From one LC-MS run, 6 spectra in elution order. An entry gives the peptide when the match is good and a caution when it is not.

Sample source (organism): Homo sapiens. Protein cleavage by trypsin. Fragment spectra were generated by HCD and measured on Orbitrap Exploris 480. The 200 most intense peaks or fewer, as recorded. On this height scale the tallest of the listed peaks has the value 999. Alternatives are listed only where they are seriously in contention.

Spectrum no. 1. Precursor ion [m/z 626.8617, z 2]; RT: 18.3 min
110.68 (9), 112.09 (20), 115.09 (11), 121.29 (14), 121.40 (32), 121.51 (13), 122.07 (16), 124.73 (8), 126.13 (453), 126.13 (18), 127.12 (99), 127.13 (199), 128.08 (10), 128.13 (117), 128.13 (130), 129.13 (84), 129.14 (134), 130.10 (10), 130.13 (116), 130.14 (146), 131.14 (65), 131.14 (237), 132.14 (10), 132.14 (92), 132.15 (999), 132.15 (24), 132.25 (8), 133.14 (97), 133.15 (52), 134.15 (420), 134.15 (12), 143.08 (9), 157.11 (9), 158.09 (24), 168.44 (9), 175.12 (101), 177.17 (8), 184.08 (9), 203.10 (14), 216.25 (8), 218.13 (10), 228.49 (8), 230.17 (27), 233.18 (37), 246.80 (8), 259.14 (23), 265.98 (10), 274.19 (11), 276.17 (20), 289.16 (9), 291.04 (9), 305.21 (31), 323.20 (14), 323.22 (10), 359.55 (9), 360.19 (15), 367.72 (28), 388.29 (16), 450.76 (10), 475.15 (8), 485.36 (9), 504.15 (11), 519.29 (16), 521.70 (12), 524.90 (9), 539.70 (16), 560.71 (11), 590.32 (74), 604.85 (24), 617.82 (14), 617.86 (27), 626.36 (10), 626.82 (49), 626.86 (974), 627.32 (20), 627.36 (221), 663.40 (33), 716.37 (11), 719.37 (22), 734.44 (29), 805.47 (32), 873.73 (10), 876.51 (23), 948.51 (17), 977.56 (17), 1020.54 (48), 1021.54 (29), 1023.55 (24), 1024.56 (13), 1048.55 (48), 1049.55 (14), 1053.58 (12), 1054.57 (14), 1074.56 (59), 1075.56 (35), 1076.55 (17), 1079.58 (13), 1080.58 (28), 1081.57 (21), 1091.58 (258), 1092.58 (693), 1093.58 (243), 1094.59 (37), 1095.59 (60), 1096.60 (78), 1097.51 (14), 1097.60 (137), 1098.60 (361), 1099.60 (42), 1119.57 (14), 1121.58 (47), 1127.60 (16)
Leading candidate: K[TMTpro]TEAAATTR
Confidence: medium
Close rivals: [TMTpro]-KTEAAATTR - very low
Observed mass: 1251.709 Da
Annotated peaks (top candidate):
mz,ion
112.09,imm(R-NH3)
126.13,reporter
126.13,reporter
127.12,reporter
127.13,reporter
128.13,reporter
128.13,reporter
129.13,reporter
129.14,reporter
130.13,reporter
130.14,reporter
131.14,reporter
131.14,reporter
132.14,reporter
132.14,reporter
132.15,reporter
132.15,reporter
133.14,reporter
133.15,reporter
134.15,reporter
134.15,reporter
157.11,y1-H2O
158.09,y1-NH3
175.12,y1
259.14,y2-NH3
276.17,y2
305.21,cleaved tag
360.19,y7++
367.72,b4++
519.29,y5
590.32,y6
617.86,precursor-H2O++
626.86,precursor++
627.36,precursor++ iso1
663.40,b3
719.37,y7
734.44,b4
805.47,b5
876.51,b6
977.56,b7

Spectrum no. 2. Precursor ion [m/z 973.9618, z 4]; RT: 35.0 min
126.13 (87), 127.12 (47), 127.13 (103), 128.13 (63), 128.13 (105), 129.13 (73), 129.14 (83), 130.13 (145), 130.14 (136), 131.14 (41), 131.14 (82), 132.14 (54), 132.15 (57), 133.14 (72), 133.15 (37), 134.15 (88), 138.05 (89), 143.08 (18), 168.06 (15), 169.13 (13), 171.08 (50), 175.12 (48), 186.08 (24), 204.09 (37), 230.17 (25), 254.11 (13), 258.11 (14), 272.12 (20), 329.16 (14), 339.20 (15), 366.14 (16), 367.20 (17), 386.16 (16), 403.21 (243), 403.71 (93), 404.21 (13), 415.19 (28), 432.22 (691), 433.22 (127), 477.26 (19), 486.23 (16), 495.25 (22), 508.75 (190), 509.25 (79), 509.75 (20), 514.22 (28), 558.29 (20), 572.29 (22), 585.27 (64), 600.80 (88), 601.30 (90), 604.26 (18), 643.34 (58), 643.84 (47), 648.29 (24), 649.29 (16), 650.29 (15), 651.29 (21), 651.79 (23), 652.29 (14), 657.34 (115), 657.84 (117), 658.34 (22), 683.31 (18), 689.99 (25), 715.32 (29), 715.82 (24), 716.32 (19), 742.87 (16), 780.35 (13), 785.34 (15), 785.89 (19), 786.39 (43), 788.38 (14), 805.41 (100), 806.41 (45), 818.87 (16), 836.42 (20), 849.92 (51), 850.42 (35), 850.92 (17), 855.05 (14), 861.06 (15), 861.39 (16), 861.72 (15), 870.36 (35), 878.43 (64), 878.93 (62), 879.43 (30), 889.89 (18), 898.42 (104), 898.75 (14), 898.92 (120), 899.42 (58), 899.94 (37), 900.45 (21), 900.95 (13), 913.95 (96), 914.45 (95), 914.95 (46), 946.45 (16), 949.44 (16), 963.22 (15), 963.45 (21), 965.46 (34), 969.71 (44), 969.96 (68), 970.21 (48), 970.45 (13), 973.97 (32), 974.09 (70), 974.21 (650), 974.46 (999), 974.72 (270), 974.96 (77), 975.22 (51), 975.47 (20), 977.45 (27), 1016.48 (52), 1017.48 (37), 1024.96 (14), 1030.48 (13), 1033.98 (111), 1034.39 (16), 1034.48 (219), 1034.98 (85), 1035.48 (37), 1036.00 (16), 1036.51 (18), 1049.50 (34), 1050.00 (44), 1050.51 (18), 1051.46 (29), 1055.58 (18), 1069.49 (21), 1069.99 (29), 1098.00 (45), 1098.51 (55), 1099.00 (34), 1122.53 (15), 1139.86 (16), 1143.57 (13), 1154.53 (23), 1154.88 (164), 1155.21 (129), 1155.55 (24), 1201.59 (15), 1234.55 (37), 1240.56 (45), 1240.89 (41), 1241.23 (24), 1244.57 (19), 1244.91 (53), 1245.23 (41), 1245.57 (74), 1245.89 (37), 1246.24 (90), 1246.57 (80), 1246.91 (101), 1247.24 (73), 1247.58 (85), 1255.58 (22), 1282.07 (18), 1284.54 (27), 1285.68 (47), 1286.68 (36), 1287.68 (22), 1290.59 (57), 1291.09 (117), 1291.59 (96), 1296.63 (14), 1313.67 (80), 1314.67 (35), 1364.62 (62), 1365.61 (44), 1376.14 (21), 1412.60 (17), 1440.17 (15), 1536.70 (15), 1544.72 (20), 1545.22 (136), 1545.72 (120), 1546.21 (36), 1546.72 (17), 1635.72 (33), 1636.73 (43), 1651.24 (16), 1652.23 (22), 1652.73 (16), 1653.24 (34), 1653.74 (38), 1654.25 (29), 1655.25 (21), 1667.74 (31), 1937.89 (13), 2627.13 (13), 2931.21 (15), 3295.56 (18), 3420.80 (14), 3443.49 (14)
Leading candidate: [TMTpro]-GDRGDP[Oxidation]GPAGLP[Oxidation]GSQGAP[Oxidation]GTP[Oxidation]GPVGAP[Oxidation]GDAGQRGDP[Oxidation]GSR
Confidence: very low
Observed mass: 3891.818 Da
Annotated peaks:
mz,ion
126.13,reporter
127.12,reporter
127.13,reporter
128.13,reporter
128.13,reporter
129.13,reporter
129.14,reporter
130.13,reporter
130.14,reporter
131.14,reporter
131.14,reporter
132.14,reporter
132.15,reporter
133.14,reporter
133.15,reporter
134.15,reporter
143.08,P[Oxidation]G-CO internal
171.08,P[Oxidation]G internal
175.12,y1
254.11,P[Oxidation]GT-H2O internal
258.11,P[Oxidation]GS internal
272.12,P[Oxidation]GT internal
329.16,DRG internal
339.20,PAGL internal
367.20,P[Oxidation]GPV internal
386.16,P[Oxidation]GSQ internal
403.21,b5++
403.71,b5++ iso1
404.21,b5++ iso2
415.19,y4-NH3
432.22,y4
433.22,y4 iso1
477.26,b2
495.25,P[Oxidation]GPVGA internal
508.75,y10++
509.25,y10++ iso1
509.75,y10++ iso2
514.22,P[Oxidation]GSQGA internal
572.29,b9++
600.80,b10++
601.30,b10++ iso1
604.26,y6
651.29,y13++
651.79,y13++ iso1
652.29,y13++ iso2
657.34,b11++
657.84,b11++ iso1
658.34,b11++ iso2
715.32,y15++
715.82,y15++ iso1
716.32,y15++ iso2
785.89,b14++
788.38,b5-NH3
805.41,b5
806.41,b5 iso1
849.92,b15++
850.42,b15++ iso1
850.92,b15++ iso2
878.43,b16++
878.93,b16++ iso1
879.43,b16++ iso2
889.89,y19-NH3++
898.42,y19++
898.92,y19++ iso1
899.42,y19++ iso2
913.95,b17++
914.45,b17++ iso1
914.95,b17++ iso2
969.71,precursor-NH3++++
969.96,precursor-NH3++++ iso1
970.21,precursor-NH3++++ iso2
970.45,precursor-NH3++++ iso3
973.97,precursor++++
977.45,y21++
1016.48,y10
1017.48,y10 iso1
1024.96,y22-H2O++
1033.98,y22++
1034.48,y22++ iso1
1034.98,y22++ iso2
1035.48,y22++ iso3
1049.50,b20++
1050.00,b20++ iso1
1050.51,b20++ iso2
1069.49,y23++
1069.99,y23++ iso1
1098.00,y24++
1098.51,y24++ iso1
1099.00,y24++ iso2
1143.57,b9
1154.53,b35+++
1282.07,y28-NH3++
1284.54,y13-NH3
1285.68,a11
1286.68,a11 iso1
1287.68,a11 iso2
1290.59,y28++
1291.09,y28++ iso1
1291.59,y28++ iso2
1296.63,b26++
1313.67,b11
1314.67,b11 iso1
1412.60,y15-NH3
1544.72,y34++

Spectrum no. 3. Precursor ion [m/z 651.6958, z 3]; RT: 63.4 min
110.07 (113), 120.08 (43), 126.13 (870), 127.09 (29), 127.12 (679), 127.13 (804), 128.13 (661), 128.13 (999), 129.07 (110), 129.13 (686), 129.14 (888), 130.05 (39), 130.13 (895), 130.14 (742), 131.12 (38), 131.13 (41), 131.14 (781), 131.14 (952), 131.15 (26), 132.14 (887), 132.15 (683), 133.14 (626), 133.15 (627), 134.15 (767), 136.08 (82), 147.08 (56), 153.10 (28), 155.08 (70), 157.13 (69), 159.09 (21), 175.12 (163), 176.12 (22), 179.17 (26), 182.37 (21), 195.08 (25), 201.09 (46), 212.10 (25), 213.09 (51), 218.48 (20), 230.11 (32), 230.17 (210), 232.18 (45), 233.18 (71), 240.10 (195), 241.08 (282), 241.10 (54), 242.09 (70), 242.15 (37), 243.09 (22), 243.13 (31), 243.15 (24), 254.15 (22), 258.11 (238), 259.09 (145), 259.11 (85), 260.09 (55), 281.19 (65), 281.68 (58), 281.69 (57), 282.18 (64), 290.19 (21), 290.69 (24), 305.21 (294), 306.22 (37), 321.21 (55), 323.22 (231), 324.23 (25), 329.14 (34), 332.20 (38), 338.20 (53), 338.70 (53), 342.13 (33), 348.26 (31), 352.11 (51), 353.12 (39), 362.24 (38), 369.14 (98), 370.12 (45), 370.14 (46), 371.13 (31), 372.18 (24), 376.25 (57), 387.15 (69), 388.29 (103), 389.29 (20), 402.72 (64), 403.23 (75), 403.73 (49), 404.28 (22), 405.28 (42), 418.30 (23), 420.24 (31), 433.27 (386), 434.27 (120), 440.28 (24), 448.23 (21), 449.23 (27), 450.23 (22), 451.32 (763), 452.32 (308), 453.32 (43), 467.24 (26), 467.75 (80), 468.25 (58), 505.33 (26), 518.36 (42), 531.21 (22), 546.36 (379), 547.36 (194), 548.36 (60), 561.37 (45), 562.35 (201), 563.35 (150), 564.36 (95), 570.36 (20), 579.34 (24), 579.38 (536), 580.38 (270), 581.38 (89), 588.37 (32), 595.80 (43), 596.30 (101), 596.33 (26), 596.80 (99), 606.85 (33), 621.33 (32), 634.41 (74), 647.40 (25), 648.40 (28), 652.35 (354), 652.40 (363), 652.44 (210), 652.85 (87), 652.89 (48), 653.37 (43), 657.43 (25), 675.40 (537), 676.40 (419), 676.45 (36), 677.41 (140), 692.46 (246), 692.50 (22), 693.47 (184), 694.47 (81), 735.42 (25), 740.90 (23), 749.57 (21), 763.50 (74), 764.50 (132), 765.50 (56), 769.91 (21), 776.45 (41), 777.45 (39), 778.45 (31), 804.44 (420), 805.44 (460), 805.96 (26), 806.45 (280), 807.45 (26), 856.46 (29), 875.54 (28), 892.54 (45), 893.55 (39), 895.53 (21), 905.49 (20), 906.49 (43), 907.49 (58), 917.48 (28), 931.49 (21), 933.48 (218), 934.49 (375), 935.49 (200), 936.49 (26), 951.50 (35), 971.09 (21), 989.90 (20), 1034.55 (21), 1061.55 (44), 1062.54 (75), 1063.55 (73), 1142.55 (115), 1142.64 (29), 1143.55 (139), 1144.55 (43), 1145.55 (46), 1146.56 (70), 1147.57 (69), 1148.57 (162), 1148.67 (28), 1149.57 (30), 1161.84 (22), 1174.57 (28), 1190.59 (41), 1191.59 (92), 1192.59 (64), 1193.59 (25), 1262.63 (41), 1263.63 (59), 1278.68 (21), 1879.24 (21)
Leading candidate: [TMTpro]-QLEEEQQ[Deamidated]ALQK[TMTpro]
Confidence: high
Elemental formula: C72[13C]14H143N17[15N]4O29
Precursor error: -2.9 ppm
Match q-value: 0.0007
Observed mass: 1952.066 Da
Annotated peaks:
mz,ion
126.13,reporter
127.12,reporter
127.13,reporter
128.13,reporter
128.13,reporter
129.13,reporter
129.14,reporter
130.13,reporter
130.14,reporter
131.13,reporter
131.14,reporter
131.14,reporter
131.15,reporter
132.14,reporter
132.15,reporter
133.14,reporter
133.15,reporter
134.15,reporter
281.68,y2-NH3++
290.19,y2++
305.21,cleaved tag
306.22,cleaved tag iso1
329.14,QQ[Deamidated]A internal
369.14,EEQ-H2O internal
370.14,EEQ-H2O internal iso1
372.18,LEE internal
387.15,EEQ internal
405.28,a1
433.27,b1
434.27,b1 iso1
451.32,y1
452.32,y1 iso1
453.32,y1 iso2
518.36,a2
546.36,b2
547.36,b2 iso1
548.36,b2 iso2
561.37,y2-H2O
562.35,y2-NH3
563.35,y2-NH3 iso1
564.36,y2-NH3 iso2
579.38,y2
580.38,y2 iso1
581.38,y2 iso2
647.40,a3
675.40,b3
676.40,b3 iso1
677.41,b3 iso2
692.46,y3
693.47,y3 iso1
694.47,y3 iso2
763.50,y4
776.45,a4
777.45,a4 iso1
778.45,a4 iso2
804.44,b4
892.54,y5
893.55,y5 iso1
905.49,a5
933.48,b5
1061.55,b6
1190.59,b7
1278.68,y8

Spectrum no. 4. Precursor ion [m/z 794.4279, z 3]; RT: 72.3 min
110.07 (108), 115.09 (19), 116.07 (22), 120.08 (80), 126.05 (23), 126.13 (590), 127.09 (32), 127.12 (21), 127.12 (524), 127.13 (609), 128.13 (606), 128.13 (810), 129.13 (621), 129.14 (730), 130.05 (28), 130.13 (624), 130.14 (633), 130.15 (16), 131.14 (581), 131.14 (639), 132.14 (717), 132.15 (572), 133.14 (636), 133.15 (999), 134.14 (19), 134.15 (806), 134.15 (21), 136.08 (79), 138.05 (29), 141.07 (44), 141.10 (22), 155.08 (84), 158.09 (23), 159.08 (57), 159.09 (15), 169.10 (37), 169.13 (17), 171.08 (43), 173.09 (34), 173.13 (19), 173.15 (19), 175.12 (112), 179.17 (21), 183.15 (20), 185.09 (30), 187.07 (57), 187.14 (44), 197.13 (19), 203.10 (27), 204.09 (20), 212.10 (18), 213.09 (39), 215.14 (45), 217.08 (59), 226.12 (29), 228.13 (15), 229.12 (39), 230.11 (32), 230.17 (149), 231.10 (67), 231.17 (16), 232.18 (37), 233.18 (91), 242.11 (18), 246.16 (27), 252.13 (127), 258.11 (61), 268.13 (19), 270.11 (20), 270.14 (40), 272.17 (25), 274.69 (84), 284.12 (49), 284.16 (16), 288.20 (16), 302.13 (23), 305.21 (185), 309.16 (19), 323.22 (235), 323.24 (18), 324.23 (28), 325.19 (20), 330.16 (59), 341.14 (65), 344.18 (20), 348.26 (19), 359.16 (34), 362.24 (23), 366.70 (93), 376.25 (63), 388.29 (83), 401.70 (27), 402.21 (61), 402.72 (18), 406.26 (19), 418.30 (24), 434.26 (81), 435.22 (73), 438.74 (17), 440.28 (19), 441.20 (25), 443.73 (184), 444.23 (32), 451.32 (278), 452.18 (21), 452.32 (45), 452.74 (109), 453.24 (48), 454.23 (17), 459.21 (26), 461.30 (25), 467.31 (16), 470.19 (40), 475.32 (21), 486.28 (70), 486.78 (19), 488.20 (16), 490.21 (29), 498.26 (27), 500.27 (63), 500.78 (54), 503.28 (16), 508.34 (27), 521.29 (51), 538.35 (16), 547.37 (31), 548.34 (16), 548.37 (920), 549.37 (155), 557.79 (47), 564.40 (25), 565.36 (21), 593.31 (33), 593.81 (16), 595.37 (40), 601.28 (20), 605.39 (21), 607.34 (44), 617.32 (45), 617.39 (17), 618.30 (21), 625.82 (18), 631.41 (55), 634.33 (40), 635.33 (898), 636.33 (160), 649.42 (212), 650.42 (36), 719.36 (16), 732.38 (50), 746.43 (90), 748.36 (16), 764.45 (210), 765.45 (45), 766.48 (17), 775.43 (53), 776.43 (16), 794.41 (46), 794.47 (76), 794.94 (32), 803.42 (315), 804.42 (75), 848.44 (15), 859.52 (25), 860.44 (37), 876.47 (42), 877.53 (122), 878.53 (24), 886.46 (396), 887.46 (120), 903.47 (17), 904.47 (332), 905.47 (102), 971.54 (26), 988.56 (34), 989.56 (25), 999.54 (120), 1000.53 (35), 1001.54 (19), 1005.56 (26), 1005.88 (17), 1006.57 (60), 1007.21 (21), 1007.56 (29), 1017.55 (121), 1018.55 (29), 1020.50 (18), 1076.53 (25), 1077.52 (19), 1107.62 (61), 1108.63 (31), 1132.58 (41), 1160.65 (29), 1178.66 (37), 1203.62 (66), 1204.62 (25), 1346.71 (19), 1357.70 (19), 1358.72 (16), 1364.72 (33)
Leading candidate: [TMTpro]-ESNPATIN[Deamidated]AATELDTPK[TMTpro]
Confidence: high
Elemental formula: C90[13C]14H171N21[15N]4O37
Precursor error: -0.0 ppm
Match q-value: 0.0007
Observed mass: 2380.262 Da
Annotated peaks:
mz,ion
126.13,reporter
127.12,reporter
127.12,reporter
127.13,reporter
128.13,reporter
128.13,reporter
129.13,reporter
129.14,reporter
130.13,reporter
130.14,reporter
130.15,reporter
131.14,reporter
131.14,reporter
132.14,reporter
132.15,reporter
133.14,reporter
133.15,reporter
134.14,reporter
134.15,reporter
134.15,reporter
141.10,PA-CO internal
155.08,AT-H2O internal
159.08,N[Deamidated]A-CO internal
169.10,PA internal
173.09,AT internal
187.07,N[Deamidated]A internal
187.14,TI-CO internal
197.13,TI-H2O internal
203.10,TE-CO internal
212.10,NP internal
213.09,TE-H2O internal
215.14,TI internal
217.08,DT internal
229.12,IN[Deamidated] internal
231.10,TE internal
252.13,PAT-H2O internal
258.11,N[Deamidated]AA internal
270.14,PAT internal
274.69,y2++
284.12,ATE-H2O internal
302.13,ATE internal
305.21,cleaved tag
330.16,TIN[Deamidated] internal
344.18,TEL internal
359.16,N[Deamidated]AAT internal
406.26,a1
434.26,b1
451.32,y1
452.32,y1 iso1
459.21,TELD internal
498.26,PATIN[Deamidated] internal
503.28,b2-H2O
521.29,b2
548.37,y2
549.37,y2 iso1
607.34,a3
617.32,b3-H2O
618.30,b3-NH3
631.41,y3-H2O
635.33,b3
636.33,b3 iso1
649.42,y3
650.42,y3 iso1
732.38,b4
746.43,y4-H2O
764.45,y4
765.45,y4 iso1
775.43,a5
776.43,a5 iso1
803.42,b5
804.42,b5 iso1
859.52,y5-H2O
876.47,a6
877.53,y5
878.53,y5 iso1
886.46,b6-H2O
887.46,b6-H2O iso1
904.47,b6
905.47,b6 iso1
988.56,y6-H2O
989.56,a7
999.54,b7-H2O
1006.57,y6
1017.55,b7
1018.55,b7 iso1
1107.62,y7
1108.63,y7 iso1
1132.58,b8
1160.65,y8-H2O
1178.66,y8
1203.62,b9
1204.62,b9 iso1
1346.71,y10-H2O
1364.72,y10

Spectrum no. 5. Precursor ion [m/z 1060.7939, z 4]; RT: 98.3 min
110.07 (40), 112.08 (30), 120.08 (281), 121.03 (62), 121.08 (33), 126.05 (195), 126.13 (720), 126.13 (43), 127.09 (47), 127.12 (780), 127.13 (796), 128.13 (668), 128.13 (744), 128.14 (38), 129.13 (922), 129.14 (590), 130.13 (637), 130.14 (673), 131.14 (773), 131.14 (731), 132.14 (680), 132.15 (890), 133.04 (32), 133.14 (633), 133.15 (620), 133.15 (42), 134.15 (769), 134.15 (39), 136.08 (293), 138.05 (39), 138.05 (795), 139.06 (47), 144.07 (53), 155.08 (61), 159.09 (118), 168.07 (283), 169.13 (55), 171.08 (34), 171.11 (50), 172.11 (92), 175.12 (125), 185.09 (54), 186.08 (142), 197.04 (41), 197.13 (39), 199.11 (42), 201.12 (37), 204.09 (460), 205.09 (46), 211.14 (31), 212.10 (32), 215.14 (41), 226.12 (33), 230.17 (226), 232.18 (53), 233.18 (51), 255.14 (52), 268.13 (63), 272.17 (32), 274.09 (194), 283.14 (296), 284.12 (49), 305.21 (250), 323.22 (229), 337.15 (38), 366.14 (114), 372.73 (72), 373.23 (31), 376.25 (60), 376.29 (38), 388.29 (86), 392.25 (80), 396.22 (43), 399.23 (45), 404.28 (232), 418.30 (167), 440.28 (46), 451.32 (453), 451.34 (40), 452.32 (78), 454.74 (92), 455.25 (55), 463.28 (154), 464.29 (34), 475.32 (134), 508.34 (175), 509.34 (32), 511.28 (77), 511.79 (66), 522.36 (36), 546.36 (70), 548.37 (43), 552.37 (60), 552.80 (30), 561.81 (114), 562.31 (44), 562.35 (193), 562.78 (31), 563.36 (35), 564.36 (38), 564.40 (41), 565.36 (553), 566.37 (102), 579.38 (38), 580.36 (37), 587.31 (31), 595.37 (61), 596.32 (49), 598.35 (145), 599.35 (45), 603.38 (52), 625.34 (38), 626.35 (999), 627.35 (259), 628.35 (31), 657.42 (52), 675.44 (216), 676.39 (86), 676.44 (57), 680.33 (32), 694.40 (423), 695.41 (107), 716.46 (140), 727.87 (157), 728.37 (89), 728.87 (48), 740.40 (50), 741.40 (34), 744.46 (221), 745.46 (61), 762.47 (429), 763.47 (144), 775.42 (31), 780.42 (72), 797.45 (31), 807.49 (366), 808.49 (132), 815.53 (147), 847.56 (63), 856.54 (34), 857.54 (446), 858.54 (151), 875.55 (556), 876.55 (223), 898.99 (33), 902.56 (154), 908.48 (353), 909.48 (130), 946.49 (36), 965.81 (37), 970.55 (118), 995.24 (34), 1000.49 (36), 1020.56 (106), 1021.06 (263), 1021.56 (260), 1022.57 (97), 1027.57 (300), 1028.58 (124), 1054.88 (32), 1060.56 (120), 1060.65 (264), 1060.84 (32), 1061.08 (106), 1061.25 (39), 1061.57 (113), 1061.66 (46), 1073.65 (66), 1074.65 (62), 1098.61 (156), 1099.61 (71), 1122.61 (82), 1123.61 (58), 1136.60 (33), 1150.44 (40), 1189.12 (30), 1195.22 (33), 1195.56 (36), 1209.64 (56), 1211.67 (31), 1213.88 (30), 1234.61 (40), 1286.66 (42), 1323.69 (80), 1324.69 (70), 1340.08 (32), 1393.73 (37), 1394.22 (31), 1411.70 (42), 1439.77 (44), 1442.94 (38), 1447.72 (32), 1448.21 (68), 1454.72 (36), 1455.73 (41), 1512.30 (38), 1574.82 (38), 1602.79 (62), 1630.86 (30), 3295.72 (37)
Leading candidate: [TMTpro]-APILSDSSC[Carbamidomethyl]K[TMTpro]SAYP[Oxidation]GQITSNMFC[Carbamidomethyl]AGYLEGGK[TMTpro] at M+2
Confidence: medium
Close rivals: [TMTpro]-APILSDSSC[Carbamidomethyl]K[TMTpro]SAYPGQITSNM[Oxidation]FC[Carbamidomethyl]AGYLEGGK[TMTpro] at M+2 - very low; [TMTpro]-AP[Oxidation]ILSDSSC[Carbamidomethyl]K[TMTpro]SAYPGQITSNMFC[Carbamidomethyl]AGYLEGGK[TMTpro] at M+2 - very low
Observed mass: 4239.146 Da (M+2 peak)
Annotated peaks (top candidate):
mz,ion
120.08,imm(F)
121.08,imm(F) iso1
126.13,reporter
126.13,reporter
127.12,reporter
127.13,reporter
128.13,reporter
128.13,reporter
128.14,reporter
129.13,reporter
129.14,reporter
130.13,reporter
130.14,reporter
131.14,reporter
131.14,reporter
132.14,reporter
132.15,reporter
133.04,imm(C(cam))
133.14,reporter
133.15,reporter
133.15,reporter
134.15,reporter
134.15,reporter
136.08,imm(Y)
305.21,cleaved tag
376.25,b1
451.32,y1
452.32,y1 iso1
508.34,y2
509.34,y2 iso1
565.36,y3
566.37,y3 iso1
676.39,y4-H2O
694.40,y4
695.41,y4 iso1
807.49,y5
808.49,y5 iso1
970.55,y6
1027.57,y7
1028.58,y7 iso1
1098.61,y8
1099.61,y8 iso1

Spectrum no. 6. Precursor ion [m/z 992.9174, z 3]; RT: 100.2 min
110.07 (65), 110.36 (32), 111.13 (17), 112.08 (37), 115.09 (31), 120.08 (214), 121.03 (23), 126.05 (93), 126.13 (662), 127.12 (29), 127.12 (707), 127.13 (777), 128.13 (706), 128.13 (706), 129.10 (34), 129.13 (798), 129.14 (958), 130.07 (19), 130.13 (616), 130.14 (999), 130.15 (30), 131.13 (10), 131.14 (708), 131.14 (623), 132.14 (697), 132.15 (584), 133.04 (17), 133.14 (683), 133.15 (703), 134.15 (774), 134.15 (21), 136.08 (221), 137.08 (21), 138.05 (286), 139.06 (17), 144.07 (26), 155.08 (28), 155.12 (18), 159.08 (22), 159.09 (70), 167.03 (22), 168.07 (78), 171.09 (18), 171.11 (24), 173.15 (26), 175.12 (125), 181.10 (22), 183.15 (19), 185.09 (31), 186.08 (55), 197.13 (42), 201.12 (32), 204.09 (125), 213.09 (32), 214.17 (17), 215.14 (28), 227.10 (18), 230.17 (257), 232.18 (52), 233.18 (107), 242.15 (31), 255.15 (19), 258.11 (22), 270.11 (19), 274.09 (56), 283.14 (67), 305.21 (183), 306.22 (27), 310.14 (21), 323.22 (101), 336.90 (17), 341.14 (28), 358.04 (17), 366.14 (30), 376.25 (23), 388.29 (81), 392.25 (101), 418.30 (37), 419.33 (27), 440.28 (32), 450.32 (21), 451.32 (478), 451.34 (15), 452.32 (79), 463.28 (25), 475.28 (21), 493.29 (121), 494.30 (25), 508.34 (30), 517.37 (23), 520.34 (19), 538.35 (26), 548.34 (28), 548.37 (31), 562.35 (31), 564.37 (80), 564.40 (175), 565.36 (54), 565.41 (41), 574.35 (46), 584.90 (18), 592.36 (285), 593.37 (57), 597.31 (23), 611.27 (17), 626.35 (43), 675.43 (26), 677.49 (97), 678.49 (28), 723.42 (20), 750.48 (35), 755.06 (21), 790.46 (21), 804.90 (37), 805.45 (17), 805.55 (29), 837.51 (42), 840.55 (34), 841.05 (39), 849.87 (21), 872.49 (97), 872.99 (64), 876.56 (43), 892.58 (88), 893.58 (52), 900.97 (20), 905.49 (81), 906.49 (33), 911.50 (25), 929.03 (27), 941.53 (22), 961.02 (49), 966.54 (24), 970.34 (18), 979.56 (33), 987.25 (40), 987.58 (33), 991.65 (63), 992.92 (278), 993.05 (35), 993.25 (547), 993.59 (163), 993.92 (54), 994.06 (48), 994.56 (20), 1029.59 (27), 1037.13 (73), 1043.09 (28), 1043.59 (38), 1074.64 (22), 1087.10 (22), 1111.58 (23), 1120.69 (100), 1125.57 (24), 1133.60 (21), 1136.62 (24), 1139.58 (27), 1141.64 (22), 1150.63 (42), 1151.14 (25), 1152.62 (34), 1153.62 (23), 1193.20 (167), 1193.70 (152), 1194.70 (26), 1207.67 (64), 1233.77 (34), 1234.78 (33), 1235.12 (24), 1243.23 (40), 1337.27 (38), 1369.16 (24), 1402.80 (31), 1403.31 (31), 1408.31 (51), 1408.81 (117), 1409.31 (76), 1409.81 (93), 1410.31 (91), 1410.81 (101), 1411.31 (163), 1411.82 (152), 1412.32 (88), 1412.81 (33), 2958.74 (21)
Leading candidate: unknown
Observed mass: 2975.730 Da